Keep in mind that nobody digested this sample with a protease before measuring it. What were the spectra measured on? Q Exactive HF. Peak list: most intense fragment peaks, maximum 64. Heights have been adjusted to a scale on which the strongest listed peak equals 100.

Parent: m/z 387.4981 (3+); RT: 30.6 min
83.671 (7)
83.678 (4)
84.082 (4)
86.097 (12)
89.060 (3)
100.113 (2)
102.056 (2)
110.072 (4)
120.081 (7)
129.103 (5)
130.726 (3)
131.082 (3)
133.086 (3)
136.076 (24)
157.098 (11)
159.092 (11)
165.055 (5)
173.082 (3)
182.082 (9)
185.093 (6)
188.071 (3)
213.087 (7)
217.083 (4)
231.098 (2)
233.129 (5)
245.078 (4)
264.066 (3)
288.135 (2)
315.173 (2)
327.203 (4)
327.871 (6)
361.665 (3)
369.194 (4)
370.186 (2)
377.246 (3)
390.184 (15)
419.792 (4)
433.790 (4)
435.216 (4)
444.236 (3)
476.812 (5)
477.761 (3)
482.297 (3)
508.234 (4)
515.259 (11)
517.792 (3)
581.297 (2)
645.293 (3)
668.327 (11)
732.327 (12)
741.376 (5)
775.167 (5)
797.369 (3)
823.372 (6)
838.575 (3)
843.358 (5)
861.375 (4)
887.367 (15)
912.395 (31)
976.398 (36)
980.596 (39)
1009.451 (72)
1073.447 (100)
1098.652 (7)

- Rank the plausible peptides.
  SPDESHRM[Oxidation]W, firm

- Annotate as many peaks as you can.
  1073.447: y8+, 1009.451: y8-CH4SO+, 976.398: y7+, 912.395: y7-CH4SO+, 732.327: y5+, 159.092: immonium W, 668.327: y5-CH4SO+, 157.098: a2+, 185.093: b2+, 843.358: y6-H2O+, 861.375: y6+, 110.072: immonium H, 508.234: y3+, 444.236: y3-CH4SO+, 797.369: y6-CH4SO+, 645.293: y4+, 102.056: immonium E, 288.135: y2-CH4SO+, 581.297: y4-CH4SO+

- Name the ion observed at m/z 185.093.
  m/z 185.093 is b2+: the first 2 residues (SP), charge 1+.

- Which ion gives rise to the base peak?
  m/z 1073.447 = y8+; the last 8 residues (PDESHRMW), charge 1+.

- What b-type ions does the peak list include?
  b2.

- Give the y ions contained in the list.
  y3, y4, y5, y6, y7 and y8.